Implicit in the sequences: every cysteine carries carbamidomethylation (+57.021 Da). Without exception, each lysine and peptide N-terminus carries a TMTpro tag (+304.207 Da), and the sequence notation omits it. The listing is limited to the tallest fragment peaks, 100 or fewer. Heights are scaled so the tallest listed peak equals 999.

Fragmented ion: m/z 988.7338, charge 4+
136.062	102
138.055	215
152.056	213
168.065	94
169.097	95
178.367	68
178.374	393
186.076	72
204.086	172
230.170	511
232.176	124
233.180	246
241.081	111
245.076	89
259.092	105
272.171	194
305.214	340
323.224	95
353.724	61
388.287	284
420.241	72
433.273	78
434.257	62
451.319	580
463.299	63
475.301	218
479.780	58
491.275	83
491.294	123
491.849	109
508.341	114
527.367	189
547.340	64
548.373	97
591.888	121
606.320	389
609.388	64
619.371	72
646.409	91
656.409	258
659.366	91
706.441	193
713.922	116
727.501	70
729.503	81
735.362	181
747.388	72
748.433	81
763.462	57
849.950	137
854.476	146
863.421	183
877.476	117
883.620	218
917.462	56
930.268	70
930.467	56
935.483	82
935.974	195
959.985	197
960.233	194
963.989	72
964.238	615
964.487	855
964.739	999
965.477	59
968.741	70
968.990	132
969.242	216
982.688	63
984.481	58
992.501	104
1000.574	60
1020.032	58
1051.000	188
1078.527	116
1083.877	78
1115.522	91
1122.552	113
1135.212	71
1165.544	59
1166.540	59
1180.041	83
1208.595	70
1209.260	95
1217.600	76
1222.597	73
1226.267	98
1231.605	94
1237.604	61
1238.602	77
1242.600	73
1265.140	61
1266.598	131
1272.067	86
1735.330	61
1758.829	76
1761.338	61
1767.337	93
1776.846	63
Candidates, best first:
* WDEQTSNTKGDDDEES(ph)DEEAVKK (confidence 0.99)
Molecular formula: C139[13C]28H264N33[15N]8O65P | Precursor mass error: +0.2 ppm | Bonds covered: 18 of 22 | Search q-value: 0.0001 | Protein: U4/U6 small nuclear ribonucleoprotein Prp3 (Prpf3, Q922U1) | Location: 604-626 | Neutral mass: 3950.906 Da
Matched peaks: 305.214 is intact tag, 451.319 is y(1), 463.299 is a(1), 491.294 is b(1), 491.849 is y(3)^2, 527.367 is y(4)^2, 591.888 is y(5)^2, 606.320 is b(2), 656.409 is y(6)^2, 713.922 is y(7)^2, 735.362 is b(3), 748.433 is y(8)-98^2, 849.950 is b(9)^2, 863.421 is b(4), 877.476 is y(10)-98^2, 883.620 is y(2), 917.462 is y(10)-18^2, 935.974 is b(11)^2, 964.238 is precursor-98^4, 964.487 is precursor-98^4 13C, 964.739 is precursor-98^4 13C2, 982.688 is y(3), 984.481 is precursor-17^4, 992.501 is y(12)-98^2, 1051.000 is b(13)^2, 1078.527 is y(14)-98^2, 1115.522 is b(14)^2, 1165.544 is b(7), 1166.540 is b(7) 13C, 1180.041 is b(15)^2, 1238.602 is a(8), 1266.598 is b(8), 1272.067 is b(17)-98^2

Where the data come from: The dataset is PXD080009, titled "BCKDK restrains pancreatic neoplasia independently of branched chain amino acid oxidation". Sample organism: Mus musculus. Sample details: material: pancreas tissue; extract: phosphopeptide enrichment (Fe-NTA). Proteolytic enzyme: trypsin. The instrument in this experiment was Orbitrap Fusion Lumos; ions were fragmented by HCD.